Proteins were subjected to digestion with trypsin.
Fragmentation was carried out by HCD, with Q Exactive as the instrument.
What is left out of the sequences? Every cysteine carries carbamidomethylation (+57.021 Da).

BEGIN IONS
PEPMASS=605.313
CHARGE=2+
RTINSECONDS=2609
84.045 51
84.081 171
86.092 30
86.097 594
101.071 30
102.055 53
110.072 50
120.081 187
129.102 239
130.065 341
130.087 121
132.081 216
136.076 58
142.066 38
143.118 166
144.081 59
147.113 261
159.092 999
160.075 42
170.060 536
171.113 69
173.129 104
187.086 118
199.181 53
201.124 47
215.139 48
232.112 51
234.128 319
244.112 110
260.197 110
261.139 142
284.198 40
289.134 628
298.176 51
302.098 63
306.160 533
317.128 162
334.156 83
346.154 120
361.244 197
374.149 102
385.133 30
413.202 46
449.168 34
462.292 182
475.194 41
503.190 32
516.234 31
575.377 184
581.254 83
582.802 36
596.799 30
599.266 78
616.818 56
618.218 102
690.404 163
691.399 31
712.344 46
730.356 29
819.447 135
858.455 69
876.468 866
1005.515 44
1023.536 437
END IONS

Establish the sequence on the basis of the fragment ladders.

At charge 2+, a precursor m/z of 605.313 gives a neutral mass of 1208.611 Da.

From the C-terminus, the y series, with water plus one proton (19.018) as its origin:
y1 147.113: +128.095 = K
y2 260.197: +113.084 = L/I
y3 361.244: +101.047 = T
y4 462.292: +101.048 = T
y5 575.377: +113.085 = L/I
y6 690.404: +115.027 = D
y7 819.447: +129.043 = E
y8 876.468: +57.021 = G
y9 1023.536: +147.068 = F
What is left from the last y ion to MH+: 186.08 = W

The spectrum is assigned to WFGEDLTTIK, calculated mass 1208.608 Da. Caveat: nothing in these steps tells L from I.

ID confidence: high
Identified fragments: E-H2O immonium 84.05; K-NH3 immonium 84.08; L/I immonium 86.10; E immonium 102.06; F immonium 120.08; y1-H2O 129.10; y1-NH3 130.09; y1 147.11; W immonium 159.09; internal-LT 215.14; y2 260.20; internal-GED 302.10; a2 306.16; b2 334.16; y3 361.24; internal-FGED 449.17; y4 462.29; y5 575.38; prec-NH3++ 596.80; y6 690.40; y7 819.45; y8-H2O 858.46; y8 876.47; y9 1023.54